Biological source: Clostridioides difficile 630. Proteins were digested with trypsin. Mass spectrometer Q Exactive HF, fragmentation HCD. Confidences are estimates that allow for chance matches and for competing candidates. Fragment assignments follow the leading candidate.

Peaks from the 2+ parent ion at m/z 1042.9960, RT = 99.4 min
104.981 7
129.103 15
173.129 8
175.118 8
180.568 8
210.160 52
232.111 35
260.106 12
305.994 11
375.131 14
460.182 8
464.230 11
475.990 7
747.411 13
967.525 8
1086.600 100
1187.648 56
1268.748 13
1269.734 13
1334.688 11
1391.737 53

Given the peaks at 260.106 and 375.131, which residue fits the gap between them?
The spacing of 115.025 matches aspartate (D), whose residue mass is 115.027.

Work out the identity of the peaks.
{"175.12": "y1", "464.23": "y4", "747.41": "y7", "1086.60": "y10", "1187.65": "y11", "1391.74": "y13", "260.11": "b2", "375.13": "b3", "232.11": "a2"}

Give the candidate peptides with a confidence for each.
* C(cam)VDTSMGFTPLEGLIMGTR (prob. 99%)

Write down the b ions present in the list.
b2 and b3.